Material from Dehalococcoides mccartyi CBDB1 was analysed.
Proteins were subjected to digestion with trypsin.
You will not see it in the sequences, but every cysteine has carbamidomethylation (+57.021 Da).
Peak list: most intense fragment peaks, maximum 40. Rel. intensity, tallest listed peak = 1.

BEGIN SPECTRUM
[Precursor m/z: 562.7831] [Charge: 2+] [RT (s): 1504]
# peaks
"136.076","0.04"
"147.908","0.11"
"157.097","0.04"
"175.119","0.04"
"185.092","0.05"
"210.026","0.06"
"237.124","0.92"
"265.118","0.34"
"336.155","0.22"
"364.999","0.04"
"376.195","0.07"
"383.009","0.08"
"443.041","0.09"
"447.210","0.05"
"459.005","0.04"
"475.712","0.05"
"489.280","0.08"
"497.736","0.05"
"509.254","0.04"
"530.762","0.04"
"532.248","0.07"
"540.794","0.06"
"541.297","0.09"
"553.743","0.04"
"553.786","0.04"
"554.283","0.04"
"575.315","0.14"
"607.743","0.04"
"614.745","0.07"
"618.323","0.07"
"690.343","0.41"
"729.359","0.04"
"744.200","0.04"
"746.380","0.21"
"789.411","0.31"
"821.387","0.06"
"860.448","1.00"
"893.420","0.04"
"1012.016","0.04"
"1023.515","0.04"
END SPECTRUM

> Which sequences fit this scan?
{"TYAVDGQSGVK": "99%"}

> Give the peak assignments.
imm(Y) (136.08); GV internal (157.10); a2 (237.12); b2 (265.12); b3 (336.16); y6 (575.32); y7 (690.34); y8 (789.41); y9 (860.45); y10 (1023.52)